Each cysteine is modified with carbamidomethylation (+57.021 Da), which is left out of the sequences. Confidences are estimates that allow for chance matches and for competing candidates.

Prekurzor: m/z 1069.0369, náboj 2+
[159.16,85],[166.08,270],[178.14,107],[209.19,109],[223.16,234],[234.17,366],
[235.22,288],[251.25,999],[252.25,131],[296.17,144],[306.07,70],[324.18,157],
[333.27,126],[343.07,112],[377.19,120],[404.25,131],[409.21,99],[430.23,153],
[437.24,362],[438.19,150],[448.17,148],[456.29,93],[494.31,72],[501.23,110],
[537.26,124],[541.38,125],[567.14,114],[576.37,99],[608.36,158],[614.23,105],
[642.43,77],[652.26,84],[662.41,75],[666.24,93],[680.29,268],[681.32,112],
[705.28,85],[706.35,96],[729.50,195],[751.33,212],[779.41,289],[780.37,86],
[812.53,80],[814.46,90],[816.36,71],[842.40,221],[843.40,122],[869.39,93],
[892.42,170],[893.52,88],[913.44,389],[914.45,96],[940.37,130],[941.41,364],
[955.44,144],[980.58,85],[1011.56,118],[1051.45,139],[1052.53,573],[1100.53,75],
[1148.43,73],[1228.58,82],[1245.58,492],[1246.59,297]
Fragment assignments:
333.27	y2 +WK
404.25	y3 +A
541.38	y4 +H
869.39	y7 +AQE
940.37	y8 +A
1011.56	y9 +A
1148.43	y10 +H
1245.58	y11 +P
729.50	y13²⁺ +VI
251.25	b2 +LH
437.24	b3 +W
494.31	b4 +G
680.29	b6 +GE
779.41	b7 +V
892.42	b8 +I
1228.58	y11-NH3
662.41	b6-H2O
223.16	a2
409.21	a3
751.33	a7
652.26	a6 or y5-H2O
159.16	Imm-W
681.32	b6 iso1
893.52	b8 iso1
1246.59	y11 iso1
Assignment: LHWGGEVIPHAAAQEHAWK 0.99
Theoretical neutral mass: 2136.0653 Da | Explained intensity: 45% | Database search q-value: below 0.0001 | Protein's organism: Homo sapiens

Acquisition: Source species: Homo sapiens. Sample conditions: run type: fraction series; strain: HCCLM3; material: cultured cells; health: hepatocellular carcinoma; medium: DMEM with 10% fetal bovine serum; extract: whole-cell lysate tryptic peptides, high-pH reversed-phase fractionated; fraction: 5. Proteins were subjected to digestion with trypsin. Precursors were fragmented using HCD; instrument: Q Exactive HF. Fragment m/z values are accurate only to about 0.5.